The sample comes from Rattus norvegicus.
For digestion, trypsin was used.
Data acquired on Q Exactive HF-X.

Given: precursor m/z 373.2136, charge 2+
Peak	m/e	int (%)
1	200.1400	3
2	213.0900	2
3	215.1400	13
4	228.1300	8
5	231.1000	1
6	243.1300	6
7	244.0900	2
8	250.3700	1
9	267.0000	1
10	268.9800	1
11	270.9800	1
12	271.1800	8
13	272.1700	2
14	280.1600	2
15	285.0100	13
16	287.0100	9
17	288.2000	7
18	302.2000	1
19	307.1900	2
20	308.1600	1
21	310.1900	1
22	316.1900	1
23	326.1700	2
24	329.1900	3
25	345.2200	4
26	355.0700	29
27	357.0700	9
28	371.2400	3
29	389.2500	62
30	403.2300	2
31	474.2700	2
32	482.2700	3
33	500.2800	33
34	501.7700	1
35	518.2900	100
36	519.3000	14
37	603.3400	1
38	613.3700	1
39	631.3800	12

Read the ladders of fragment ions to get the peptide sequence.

Neutral precursor mass: 744.413 Da, from m/z 373.2136 at charge 2+.

y ions read from the C-terminal end; the starting point is water plus a proton (19.018):
y2 288.2000: +269.1822 = a gap (could be L/I + R, in either order)
y3 389.2500: +101.0500 = T
y4 518.2900: +129.0400 = E
y5 631.3800: +113.0900 = L/I
Step from the final y ion to the whole peptide (MH+): 114.04 = perhaps N, or G + G

Partial sequence: [114.04 Da]LET[269.1822 Da]. Leu and Ile weigh the same, so both are written L.

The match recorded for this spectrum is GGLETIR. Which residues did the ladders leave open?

GG accounts for the 114.04 gap (calc. 114.043).
IR accounts for the 269.1822 gap (calc. 269.185).
Calculated mass 744.413 Da; observed 744.413 Da.

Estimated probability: 95%
Peak labels: 200.14 (a3), 228.13 (b3), 243.13 (internal-LE), 271.18 (y2-17), 288.20 (y2), 307.19 (y5-18^2), 316.19 (y5^2), 371.24 (y3-18), 389.25 (y3), 500.28 (y4-18), 518.29 (y4), 613.37 (y5-18), 631.38 (y5)